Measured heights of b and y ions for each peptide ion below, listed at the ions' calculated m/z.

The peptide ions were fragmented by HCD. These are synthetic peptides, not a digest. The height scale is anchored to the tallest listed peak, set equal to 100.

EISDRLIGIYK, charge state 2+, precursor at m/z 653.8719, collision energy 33
[
147.1128  72 y_1
243.1339  6 b_2
310.1761  100 y_2
423.2602  5 y_3
431.7791  7 y_7++
442.7455  3 b_8++
480.2816  21 y_4
499.2875  2 b_9++
532.8086  7 y_9++
589.3506  13 y_10++
593.3657  5 y_5
601.2940  12 b_5
706.4498  2 y_6
714.3781  10 b_6
827.4622  15 b_7
862.5509  7 y_7
884.4836  79 b_8
977.5778  3 y_8
997.5677  78 b_9
1064.6099  30 y_9
1160.6310  26 b_10
1177.6940  5 y_10
]

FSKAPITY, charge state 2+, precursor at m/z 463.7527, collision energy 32
[
182.0812  100 y_1
235.1077  8 b_2
266.1499  7 b_5++
283.1288  58 y_2
363.2027  10 b_3
373.2158  3 b_7++
434.2398  31 b_4
493.2657  13 y_4
531.2925  13 b_5
564.3028  3 y_5
644.3766  17 b_6
692.3978  6 y_6
745.4243  7 b_7
779.4298  10 y_7
]

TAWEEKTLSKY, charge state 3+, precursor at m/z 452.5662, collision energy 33
[
173.0921  100 b_2
182.0812  62 y_1
310.1761  40 y_2
397.2082  42 y_3
434.7424  7 y_7++
499.2637  15 y_8++
510.2922  21 y_4
592.3033  57 y_9++
611.3399  39 y_5
627.8219  18 y_10++
739.4349  21 y_6
745.3515  10 b_6
868.4775  55 y_7
997.5201  67 y_8
]